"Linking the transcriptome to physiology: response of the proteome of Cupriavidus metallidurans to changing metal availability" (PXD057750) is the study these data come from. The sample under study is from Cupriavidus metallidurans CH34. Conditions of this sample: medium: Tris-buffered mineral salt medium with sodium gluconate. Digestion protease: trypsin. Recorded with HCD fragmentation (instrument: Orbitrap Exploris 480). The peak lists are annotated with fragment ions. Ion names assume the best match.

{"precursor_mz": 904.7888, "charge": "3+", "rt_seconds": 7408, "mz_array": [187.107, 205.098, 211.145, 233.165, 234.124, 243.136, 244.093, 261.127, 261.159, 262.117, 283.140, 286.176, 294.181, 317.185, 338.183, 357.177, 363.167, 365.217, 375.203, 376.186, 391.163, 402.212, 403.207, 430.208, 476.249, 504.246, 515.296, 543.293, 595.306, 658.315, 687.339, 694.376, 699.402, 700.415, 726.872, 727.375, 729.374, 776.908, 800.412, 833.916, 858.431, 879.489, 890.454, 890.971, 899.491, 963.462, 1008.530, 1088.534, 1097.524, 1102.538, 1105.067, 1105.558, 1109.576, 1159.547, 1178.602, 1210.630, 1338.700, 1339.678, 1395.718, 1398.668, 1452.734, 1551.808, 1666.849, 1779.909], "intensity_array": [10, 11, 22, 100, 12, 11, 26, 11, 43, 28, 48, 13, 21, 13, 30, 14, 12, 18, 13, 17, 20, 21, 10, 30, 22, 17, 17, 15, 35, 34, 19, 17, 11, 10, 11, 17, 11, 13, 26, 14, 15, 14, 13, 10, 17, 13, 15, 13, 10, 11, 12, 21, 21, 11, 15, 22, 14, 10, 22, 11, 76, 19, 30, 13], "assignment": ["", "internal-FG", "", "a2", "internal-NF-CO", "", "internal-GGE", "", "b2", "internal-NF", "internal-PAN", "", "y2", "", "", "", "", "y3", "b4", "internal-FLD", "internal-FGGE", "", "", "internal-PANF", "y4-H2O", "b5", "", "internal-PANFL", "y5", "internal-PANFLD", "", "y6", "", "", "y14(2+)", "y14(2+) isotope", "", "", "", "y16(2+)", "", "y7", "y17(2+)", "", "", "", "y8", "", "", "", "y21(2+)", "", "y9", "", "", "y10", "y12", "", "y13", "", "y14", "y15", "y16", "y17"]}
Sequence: LFGGEPANFLDVGGGATTEK[Carbamidomethyl]VTEAFK
Probability: 0.90
Chemical formula: C122H186N30O40
Calculated monoisotopic mass: 2711.3443 Da
Precursor mass error: +0.1 ppm
Explained intensity: 66%
Bond coverage: 17 of 25
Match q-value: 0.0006
Protein's organism: Cupriavidus metallidurans
Stretches of unproven order: L1-F2, P6-F9, G15-A16, T22-E23, F25-K26